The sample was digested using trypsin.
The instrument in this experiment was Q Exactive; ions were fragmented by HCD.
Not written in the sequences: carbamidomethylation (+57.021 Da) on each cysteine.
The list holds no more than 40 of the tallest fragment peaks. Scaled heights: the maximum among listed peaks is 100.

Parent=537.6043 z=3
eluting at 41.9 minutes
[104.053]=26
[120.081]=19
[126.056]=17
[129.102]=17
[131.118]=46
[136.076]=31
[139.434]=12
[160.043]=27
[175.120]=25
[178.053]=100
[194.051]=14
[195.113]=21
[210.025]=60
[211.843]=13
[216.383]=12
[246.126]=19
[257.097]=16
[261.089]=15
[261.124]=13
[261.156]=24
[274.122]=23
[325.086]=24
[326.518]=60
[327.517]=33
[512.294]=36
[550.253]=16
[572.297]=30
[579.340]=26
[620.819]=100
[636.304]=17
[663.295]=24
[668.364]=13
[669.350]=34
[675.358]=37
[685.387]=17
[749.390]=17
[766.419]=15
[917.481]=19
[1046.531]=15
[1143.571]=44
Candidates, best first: {"LCPPPEEIYSLHR": "99%"}
Modified residues: only the fixed ones | Chemical formula: C72H111N19O21S | Monoisotopic mass: 1609.7923 Da | Explained intensity: 38% | Cleavages seen: 8 of 12 | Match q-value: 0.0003 | Precursor neutral mass: 1609.791 Da
Assignments: 136.076 Imm-Y, 175.120 y(1), 246.126 a(2), 274.122 b(2), 512.294 y(4), 550.253 PPPEE internal, 572.297 y(9) 2+, 620.819 y(10) 2+, 669.350 y(11) 2+, 675.358 y(5), 917.481 y(7), 1046.531 y(8), 1143.571 y(9)